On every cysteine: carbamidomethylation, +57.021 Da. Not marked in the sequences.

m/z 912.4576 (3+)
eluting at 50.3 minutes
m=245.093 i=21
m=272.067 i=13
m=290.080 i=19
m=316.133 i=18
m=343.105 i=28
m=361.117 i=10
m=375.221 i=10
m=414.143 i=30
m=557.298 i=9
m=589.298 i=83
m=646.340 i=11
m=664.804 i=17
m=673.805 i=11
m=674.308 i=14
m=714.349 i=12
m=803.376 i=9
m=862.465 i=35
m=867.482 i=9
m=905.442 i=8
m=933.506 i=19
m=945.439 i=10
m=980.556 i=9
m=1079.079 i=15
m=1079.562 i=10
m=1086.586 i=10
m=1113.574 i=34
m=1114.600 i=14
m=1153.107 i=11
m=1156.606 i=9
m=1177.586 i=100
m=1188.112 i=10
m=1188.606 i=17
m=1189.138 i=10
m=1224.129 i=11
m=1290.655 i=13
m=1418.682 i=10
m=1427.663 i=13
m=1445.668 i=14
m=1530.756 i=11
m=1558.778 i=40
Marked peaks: y3 at 375.221, y7 at 862.465, y8 at 933.506, y10 at 1177.586, y10++ at 589.298, y11 at 1290.655, y19++ at 1079.079, y21++ at 1188.112, b2 at 290.080, b3 at 361.117, b12++ at 673.805, b13 at 1445.668, b14 at 1558.778, y10-CH4SO++ at 557.298, b2-H2O at 272.067, b3-H2O at 343.105, b4-H2O at 414.143, b6-H2O at 674.308, b8-H2O at 945.439, b12-H2O++ at 664.804, b13-H2O at 1427.663, b13-H2O++ at 714.349, int. PM(+15.99) at 245.093, int. PM(+15.99)A at 316.133, y21++ M+1 at 1188.606
Peptide call: ECAAFLDRPQASVLPM(+15.99)APYNLVEK, fairly high
Modified residues: oxidation on M16
Theoretical neutral mass: 2734.3459 Da
Protein: N-terminal acetyltransferase B complex subunit NAA25 homolog (cra-1, Q21986)
Species: Caenorhabditis elegans
Neutral mass: 2734.351 Da
Residues whose order the peaks leave open: E1-C2, A4-F5, L6-S12, P15-M16, P18-L21, V22-K24

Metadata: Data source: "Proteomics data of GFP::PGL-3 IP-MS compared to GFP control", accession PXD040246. Species sampled: Caenorhabditis elegans. Sample conditions: material: embryos; treatment: heat stress (26 °C); extract: GFP-Trap immunoprecipitation. The sample was digested using trypsin. Instrument: Orbitrap Exploris 480 (fragmentation by HCD).